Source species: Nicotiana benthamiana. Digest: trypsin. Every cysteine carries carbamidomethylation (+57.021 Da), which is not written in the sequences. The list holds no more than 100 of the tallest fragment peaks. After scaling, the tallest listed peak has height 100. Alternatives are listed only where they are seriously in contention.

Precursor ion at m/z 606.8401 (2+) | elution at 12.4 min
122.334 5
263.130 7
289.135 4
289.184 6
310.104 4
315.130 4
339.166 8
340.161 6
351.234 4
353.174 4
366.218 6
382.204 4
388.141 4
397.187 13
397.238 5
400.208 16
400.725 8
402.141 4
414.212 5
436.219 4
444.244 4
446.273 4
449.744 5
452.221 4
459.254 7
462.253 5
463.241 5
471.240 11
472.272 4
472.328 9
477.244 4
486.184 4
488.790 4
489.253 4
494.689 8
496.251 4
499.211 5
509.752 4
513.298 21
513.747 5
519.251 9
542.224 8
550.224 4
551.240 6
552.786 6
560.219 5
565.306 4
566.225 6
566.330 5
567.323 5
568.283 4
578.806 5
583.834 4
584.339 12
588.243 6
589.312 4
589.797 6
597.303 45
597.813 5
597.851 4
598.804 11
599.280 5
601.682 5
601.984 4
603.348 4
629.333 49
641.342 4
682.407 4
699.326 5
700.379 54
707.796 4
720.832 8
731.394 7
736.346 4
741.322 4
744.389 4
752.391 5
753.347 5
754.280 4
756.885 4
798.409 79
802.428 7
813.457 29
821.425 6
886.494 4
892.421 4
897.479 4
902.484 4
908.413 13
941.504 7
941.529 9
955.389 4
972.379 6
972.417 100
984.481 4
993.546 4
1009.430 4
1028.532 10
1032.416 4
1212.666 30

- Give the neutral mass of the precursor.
  The value is 1211.666 Da, the product of (m/z − 1.00728) and 2.

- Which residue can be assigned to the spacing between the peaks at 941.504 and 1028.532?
  That is a gap of 87.028, so it matches serine (S) (residue mass 87.032).

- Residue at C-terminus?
  The residue is arginine (R).

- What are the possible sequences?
  AISQLAPTQQR
ID confidence: 0.98
Competing matches: none close

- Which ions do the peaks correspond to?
  629.333 = y5, 700.379 = y6, 813.457 = y7, 941.504 = y8, 1028.532 = y9, 513.298 = b5, 584.339 = b6, 414.212 = y3-NH3, 462.253 = y8-H2O++, 382.204 = b4-H2O, 566.330 = b6-H2O, 567.323 = b6-NH3, 1212.666 = prec

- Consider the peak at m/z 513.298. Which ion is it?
  It is b5 at m/z 513.298: the first 5 residues (AISQL), charge 1+.